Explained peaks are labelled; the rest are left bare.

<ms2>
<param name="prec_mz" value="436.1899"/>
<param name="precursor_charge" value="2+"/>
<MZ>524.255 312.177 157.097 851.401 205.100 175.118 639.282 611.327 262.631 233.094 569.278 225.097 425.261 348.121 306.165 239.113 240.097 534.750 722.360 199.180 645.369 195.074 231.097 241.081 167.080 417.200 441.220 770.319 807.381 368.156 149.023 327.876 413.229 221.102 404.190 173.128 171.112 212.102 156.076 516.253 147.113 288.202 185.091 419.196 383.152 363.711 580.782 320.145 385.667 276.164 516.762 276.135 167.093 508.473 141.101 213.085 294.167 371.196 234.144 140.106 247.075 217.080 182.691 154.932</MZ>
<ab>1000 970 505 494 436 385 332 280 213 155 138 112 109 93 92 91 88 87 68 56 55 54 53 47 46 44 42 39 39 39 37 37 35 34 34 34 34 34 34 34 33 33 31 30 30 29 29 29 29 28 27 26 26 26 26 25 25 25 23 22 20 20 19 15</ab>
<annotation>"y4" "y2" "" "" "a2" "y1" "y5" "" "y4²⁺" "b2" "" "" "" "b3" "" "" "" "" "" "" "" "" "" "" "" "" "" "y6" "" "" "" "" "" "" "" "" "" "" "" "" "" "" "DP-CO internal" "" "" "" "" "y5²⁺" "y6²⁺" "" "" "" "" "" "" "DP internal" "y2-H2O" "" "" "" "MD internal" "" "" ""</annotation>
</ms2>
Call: TMDPDHR - 0.90
Modifications: none; Theoretical neutral mass: 870.3654 Da; Mass error: -0.2 ppm; Explained intensity: 53%; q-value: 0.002; Protein: AP-3 complex subunit beta-1 (AP3B1, O00203); Protein positions: 292-298; Taxon: Homo sapiens; Precursor neutral mass: 870.365 Da; Cleavage: one end was not made by the enzyme

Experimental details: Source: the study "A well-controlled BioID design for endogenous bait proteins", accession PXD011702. Species sampled: Homo sapiens. Experimental condition: strain: HCT116; material: cells; treatment: doxorubicin and biotin; dose: doxorubicin 1 µM; biotin 50 µM; time: 24 h; medium: McCoy's 5A with dialyzed FBS; extract: streptavidin enrichment of biotinylated proteins. Cleaved with trypsin. Instrument: Q Exactive. Multiply charged fragments may be listed at their singly charged m/z, since the data were charge-deconvoluted.